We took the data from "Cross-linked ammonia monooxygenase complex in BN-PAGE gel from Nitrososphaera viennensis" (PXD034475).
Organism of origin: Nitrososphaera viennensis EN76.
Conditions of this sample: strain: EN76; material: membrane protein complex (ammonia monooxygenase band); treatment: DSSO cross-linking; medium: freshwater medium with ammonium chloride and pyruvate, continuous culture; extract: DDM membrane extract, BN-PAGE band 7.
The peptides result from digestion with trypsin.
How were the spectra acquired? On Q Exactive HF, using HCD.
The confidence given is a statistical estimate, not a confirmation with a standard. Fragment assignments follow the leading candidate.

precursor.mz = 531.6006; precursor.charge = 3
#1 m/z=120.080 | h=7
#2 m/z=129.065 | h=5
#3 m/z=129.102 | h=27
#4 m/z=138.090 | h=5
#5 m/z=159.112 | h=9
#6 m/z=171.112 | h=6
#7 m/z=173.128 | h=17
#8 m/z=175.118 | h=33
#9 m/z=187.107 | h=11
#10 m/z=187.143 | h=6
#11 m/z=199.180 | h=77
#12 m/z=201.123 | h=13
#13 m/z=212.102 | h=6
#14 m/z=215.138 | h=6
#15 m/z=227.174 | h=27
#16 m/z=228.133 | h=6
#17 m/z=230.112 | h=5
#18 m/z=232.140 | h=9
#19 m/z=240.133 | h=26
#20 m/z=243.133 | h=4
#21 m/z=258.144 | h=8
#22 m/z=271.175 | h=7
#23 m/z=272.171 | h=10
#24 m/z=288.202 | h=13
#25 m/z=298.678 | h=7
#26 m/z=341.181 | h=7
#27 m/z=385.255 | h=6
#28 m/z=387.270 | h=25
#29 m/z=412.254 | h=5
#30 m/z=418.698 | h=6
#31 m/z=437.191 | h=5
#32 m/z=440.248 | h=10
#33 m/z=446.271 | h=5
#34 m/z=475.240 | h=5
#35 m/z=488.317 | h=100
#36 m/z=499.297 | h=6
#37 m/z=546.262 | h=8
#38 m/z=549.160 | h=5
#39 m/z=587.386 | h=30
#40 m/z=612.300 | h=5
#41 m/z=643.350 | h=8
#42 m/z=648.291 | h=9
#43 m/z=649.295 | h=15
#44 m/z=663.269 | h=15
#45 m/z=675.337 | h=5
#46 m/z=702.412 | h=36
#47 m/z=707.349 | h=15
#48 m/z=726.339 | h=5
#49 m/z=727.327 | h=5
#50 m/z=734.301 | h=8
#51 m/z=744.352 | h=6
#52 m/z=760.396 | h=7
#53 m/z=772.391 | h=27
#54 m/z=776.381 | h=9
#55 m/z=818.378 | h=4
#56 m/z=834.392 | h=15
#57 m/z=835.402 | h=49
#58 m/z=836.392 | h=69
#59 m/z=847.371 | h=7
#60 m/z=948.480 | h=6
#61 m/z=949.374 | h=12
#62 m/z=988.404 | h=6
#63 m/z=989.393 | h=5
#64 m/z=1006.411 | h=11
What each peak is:
- 175.118: y1+
- 288.202: y2+
- 387.270: y3+
- 488.317: y4+
- 587.386: y5+
- 702.412: y6+
- 258.144: b2+
- 744.352: b7+
- 1006.411: b9+
- 271.175: y2-NH3+
- 240.133: b2-H2O+
- 341.181: b3-H2O+
- 440.248: b4-H2O+
- 612.300: b6-H2O+
- 726.339: b7-H2O+
- 727.327: b7-NH3+
- 437.191: b8-H2O++
- 988.404: b9-H2O+
- 989.393: b9-NH3+
Best hit: EKTVGDNM[Oxidation]DVTVLR [99%]
Modifications: oxidation on M8 | Formula: C65H113N19O25S | Monoisotopic mass: 1591.7876 Da | Explained intensity: 37% | Bonds covered: 8 of 13 | Neutral mass: 1591.780 Da